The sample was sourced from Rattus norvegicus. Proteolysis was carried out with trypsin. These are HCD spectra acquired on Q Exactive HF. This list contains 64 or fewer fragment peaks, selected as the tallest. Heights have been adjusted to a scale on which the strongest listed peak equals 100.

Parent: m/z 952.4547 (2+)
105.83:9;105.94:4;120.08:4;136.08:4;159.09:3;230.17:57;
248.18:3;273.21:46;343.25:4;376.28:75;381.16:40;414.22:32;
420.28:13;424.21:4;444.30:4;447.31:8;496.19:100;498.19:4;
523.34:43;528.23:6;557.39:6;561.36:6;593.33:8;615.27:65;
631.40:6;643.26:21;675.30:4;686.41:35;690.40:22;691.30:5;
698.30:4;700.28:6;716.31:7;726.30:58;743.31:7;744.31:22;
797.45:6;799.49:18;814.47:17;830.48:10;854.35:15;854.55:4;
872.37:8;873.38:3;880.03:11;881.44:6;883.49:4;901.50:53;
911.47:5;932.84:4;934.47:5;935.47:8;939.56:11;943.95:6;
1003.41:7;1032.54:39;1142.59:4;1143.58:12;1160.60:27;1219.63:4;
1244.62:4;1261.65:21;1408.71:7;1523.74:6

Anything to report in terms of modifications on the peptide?
Yes, it has a TMT 6/10/11-plex tag on the N-terminus, trioxidation on C1 and a TMT 6/10/11-plex tag on K11.

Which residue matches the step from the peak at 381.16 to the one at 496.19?
Taking the difference yields 115.03, in agreement with aspartate (D), residue mass 115.03.

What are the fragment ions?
{"120.08": "immonium F", "136.08": "immonium Y", "230.17": "cleaved tag", "376.28": "y1", "381.16": "b1", "496.19": "b2", "523.34": "y2", "615.27": "a3", "643.26": "b3", "686.41": "y3", "716.31": "a4", "726.30": "b4-H2O", "744.31": "b4", "814.47": "y4", "854.35": "b5-H2O", "872.37": "b5", "883.49": "y5-H2O", "901.50": "y5", "1003.41": "b6", "1032.54": "y6", "1142.59": "y7-H2O", "1143.58": "y7-NH3", "1160.60": "y7", "1244.62": "y8-NH3", "1261.65": "y8", "1408.71": "y9", "1523.74": "y10"}

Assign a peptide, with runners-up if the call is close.
- (tmt)-C(triox)DFTQMSQYFK(tmt) - 90%

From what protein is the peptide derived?
DNA topoisomerase 1 (Top1, Q9WUL0), residues 302 to 312; the same sequence is also encoded elsewhere (other genes: 1).